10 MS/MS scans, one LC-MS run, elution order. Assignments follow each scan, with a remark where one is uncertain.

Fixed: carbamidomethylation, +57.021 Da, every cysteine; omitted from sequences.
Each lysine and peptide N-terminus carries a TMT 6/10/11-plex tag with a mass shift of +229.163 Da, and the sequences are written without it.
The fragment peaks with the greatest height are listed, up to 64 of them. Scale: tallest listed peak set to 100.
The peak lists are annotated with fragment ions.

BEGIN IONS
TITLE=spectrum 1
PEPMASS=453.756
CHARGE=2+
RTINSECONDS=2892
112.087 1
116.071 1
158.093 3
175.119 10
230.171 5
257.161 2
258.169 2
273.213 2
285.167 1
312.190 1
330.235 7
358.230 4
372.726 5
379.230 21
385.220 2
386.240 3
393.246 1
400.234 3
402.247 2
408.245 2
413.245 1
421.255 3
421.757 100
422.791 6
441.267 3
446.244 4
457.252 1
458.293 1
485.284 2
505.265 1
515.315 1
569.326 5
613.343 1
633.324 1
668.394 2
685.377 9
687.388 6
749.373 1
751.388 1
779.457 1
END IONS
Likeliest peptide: no reliable match

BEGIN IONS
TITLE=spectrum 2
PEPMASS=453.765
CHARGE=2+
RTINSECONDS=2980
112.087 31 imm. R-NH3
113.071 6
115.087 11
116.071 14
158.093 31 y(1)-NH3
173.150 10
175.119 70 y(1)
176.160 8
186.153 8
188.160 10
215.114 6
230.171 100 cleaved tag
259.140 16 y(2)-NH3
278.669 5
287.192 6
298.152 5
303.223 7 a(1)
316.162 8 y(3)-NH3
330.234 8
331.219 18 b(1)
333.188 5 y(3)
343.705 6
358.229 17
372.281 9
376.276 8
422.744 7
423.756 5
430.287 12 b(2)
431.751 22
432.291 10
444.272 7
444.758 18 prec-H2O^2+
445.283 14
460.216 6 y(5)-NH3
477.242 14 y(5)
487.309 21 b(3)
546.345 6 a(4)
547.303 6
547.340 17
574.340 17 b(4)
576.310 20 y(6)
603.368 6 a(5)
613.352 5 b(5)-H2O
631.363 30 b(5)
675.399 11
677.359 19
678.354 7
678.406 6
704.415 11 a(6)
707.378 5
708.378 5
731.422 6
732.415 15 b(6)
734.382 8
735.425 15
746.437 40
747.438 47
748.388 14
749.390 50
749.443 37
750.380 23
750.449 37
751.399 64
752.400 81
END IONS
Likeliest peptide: TVGSGTR [very likely, 95%]

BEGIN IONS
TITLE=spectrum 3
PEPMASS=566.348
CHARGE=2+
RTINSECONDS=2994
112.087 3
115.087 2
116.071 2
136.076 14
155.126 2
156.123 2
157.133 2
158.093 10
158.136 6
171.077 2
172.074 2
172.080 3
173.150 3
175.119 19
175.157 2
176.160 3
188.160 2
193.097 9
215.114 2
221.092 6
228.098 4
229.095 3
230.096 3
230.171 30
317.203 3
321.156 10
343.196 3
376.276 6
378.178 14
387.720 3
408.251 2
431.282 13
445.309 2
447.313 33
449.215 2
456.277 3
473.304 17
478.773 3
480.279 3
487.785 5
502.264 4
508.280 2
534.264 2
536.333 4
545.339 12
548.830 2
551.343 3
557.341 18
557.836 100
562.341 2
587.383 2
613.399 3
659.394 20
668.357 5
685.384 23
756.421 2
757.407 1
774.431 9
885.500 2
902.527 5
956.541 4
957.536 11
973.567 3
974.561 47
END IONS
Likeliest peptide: not identified

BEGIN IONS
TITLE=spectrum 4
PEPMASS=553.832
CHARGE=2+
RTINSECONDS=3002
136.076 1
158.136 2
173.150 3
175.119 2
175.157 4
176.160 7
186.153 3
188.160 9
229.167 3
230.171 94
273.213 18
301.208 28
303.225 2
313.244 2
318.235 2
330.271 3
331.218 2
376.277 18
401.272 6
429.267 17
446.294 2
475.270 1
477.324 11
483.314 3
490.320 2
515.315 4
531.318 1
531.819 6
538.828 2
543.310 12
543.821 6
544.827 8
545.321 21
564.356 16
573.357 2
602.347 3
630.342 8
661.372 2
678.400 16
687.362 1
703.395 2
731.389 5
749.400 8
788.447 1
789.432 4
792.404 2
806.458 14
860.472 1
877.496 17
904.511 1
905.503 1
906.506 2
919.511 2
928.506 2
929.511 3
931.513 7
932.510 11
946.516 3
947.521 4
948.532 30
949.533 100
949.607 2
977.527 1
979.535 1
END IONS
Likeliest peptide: no confident match

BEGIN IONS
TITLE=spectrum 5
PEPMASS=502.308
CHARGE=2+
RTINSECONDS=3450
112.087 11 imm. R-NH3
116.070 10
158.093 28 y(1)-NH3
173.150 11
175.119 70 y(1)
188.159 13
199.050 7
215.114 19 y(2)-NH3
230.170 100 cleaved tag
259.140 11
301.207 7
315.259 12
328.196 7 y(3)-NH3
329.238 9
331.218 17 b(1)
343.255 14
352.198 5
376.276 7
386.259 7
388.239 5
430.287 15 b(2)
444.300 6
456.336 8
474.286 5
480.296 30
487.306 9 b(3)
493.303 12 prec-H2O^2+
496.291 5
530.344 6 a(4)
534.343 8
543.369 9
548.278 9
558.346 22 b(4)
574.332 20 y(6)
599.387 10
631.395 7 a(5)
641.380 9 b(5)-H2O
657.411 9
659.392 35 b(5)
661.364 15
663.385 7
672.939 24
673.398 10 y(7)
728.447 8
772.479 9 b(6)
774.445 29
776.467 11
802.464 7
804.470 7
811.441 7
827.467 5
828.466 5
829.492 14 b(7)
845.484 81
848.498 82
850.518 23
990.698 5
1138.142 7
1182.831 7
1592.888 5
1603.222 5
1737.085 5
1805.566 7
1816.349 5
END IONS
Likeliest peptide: TVGATLGR [very likely, 95%]

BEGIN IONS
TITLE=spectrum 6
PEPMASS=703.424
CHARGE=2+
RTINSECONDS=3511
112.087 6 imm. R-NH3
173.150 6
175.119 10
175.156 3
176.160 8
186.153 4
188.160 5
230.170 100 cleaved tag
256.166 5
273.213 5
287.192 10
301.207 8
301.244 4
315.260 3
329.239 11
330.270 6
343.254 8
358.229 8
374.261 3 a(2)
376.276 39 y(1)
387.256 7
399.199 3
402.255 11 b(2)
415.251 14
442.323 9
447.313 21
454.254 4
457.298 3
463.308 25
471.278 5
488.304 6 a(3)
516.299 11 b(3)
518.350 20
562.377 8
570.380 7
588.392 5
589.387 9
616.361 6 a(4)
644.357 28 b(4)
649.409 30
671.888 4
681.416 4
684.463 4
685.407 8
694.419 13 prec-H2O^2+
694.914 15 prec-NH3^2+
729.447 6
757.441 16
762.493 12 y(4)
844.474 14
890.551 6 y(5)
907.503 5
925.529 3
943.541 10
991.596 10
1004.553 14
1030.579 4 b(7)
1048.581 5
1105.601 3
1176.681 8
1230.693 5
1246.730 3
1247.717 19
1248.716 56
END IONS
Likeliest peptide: TANQRVMK [toss-up, 55%]

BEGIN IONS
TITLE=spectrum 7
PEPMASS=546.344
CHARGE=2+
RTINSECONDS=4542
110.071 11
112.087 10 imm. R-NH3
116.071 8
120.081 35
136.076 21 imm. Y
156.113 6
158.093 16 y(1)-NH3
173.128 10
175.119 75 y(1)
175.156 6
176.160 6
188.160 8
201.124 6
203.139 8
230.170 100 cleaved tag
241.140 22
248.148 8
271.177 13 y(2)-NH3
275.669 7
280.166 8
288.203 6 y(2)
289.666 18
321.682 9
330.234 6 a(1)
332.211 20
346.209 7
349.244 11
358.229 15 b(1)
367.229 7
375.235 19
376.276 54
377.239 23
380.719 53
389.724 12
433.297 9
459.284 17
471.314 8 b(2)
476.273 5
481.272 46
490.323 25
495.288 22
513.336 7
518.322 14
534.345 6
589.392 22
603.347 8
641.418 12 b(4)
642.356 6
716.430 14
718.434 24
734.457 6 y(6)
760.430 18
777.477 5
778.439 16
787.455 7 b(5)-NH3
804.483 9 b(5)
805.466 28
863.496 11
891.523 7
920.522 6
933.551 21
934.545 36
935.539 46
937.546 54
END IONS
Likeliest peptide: QLLGYLR [very likely, 90%]

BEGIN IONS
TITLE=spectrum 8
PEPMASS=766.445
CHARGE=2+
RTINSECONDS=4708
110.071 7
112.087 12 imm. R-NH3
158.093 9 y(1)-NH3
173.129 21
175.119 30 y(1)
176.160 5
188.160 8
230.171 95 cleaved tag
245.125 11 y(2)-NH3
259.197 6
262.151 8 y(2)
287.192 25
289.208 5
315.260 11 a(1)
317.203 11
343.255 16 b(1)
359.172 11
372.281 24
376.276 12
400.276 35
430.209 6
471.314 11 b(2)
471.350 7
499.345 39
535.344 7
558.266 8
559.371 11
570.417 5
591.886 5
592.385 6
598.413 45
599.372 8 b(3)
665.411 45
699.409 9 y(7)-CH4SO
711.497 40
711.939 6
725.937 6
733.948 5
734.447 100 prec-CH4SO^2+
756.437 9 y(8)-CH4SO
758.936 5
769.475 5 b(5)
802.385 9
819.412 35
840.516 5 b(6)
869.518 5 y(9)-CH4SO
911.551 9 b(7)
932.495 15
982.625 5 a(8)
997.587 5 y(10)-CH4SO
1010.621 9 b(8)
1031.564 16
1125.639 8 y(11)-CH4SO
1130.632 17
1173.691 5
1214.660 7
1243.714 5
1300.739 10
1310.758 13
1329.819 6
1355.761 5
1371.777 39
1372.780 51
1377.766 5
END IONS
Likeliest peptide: LQQLGAAVLM(ox)SR [very likely, 90%]
Further peaks fit a co-eluting peptide: GIVVLPFNAQSR (2+, m/z 765.45): b(2) = 400.276, b(3) = 499.345, b(4) = 598.413, b(5) = 711.497, y(7) = 819.412, y(8) = 932.495, y(9) = 1031.564, y(10) = 1130.632, y(11) = 1243.714

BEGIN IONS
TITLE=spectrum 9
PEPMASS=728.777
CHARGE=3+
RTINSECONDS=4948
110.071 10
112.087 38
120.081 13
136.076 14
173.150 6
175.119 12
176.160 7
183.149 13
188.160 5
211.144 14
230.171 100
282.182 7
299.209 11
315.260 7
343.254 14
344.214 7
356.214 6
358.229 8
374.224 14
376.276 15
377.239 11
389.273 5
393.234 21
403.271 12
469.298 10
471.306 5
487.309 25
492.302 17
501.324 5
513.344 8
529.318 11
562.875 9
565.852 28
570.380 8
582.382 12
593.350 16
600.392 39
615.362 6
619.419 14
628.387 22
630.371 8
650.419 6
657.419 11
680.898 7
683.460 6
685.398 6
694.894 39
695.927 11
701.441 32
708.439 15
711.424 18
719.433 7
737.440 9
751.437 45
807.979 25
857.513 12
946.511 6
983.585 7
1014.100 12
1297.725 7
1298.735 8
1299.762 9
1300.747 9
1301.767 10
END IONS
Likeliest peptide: none found

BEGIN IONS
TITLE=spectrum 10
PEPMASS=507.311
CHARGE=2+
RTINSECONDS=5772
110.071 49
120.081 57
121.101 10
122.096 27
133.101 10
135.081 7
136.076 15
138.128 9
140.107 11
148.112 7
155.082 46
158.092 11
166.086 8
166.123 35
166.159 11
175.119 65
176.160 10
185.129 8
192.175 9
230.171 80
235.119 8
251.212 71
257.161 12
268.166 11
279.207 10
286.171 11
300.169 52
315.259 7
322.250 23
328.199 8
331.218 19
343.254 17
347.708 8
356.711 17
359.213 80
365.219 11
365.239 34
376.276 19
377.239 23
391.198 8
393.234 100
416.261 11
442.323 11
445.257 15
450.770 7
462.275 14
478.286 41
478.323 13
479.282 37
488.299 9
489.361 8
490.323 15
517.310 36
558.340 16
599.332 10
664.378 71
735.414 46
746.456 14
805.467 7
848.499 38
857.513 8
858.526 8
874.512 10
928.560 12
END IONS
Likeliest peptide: none found

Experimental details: Origin (species): Synechococcus elongatus PCC 7942 = FACHB-805. Pellet and supernatant proteins chloroform-methanol extracted, trypsin digested, TMT labelled and fractionated; nano C18 Reprosil column, 180 min ACN gradient, Orbitrap Fusion Lumos DDA top20 HCD. Sample conditions: strain: PCC 7942; time: dusk; extract: insoluble pellet fraction. Proteolysis: trypsin. Spectra from Orbitrap Fusion Lumos, fragmentation method HCD.